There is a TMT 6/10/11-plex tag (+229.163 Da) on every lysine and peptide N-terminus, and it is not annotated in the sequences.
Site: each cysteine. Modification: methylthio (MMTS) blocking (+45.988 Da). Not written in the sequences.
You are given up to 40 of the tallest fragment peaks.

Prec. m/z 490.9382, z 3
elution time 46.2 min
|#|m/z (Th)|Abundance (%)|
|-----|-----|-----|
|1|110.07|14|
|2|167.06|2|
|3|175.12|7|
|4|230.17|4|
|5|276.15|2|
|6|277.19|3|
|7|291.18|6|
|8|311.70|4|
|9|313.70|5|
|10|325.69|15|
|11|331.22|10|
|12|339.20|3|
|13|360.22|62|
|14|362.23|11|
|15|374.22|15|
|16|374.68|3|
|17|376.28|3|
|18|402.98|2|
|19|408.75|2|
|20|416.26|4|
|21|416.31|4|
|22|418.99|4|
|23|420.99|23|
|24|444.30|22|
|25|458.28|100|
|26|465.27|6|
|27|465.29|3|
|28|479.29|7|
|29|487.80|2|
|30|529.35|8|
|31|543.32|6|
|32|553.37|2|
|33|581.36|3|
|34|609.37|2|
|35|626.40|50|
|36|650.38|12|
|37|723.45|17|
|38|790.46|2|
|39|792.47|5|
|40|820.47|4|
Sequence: TLHS[Phospho]PPLQLR (0.99)
Formula: C60[13C]4H109N17[15N]O19P | Theoretical neutral mass: 1469.7959 Da | Precursor mass error: -2.1 ppm | Matched intensity: 75% | Cleavages seen: 8 of 9 | Order not fixed by the main ion series: Q8-L9
Matched peaks:
175.12 → y1
416.26 → y3
529.35 → y4
626.40 → y5
313.70 → y5(2+)
723.45 → y6
362.23 → y6(2+)
331.22 → b1
444.30 → b2
581.36 → b3
291.18 → b3(2+)
374.68 → b4(2+)
609.37 → y5-NH3
792.47 → y7-H3PO4
465.27 → y8-H3PO4(2+)
650.38 → b4-H3PO4
325.69 → b4-H3PO4(2+)
374.22 → b5-H3PO4(2+)
479.29 → b7-H3PO4(2+)
543.32 → b8-H3PO4(2+)
416.31 → a2
553.37 → a3
458.28 → precursor-H3PO4(3+)
339.20 → PLQ internal
110.07 → imm H
230.17 → tag ion

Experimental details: The sample was sourced from Mus musculus. Sample details: strain: C57BL/6J; material: quadriceps muscle; extract: TiO2 phosphopeptide enrichment (acetyl-lysine flow-through); sex: female; mixed groups: young, aged, aged + Corylin, pooled reference. Peptides were produced with trypsin as the protease. Instrument = Orbitrap Fusion Lumos.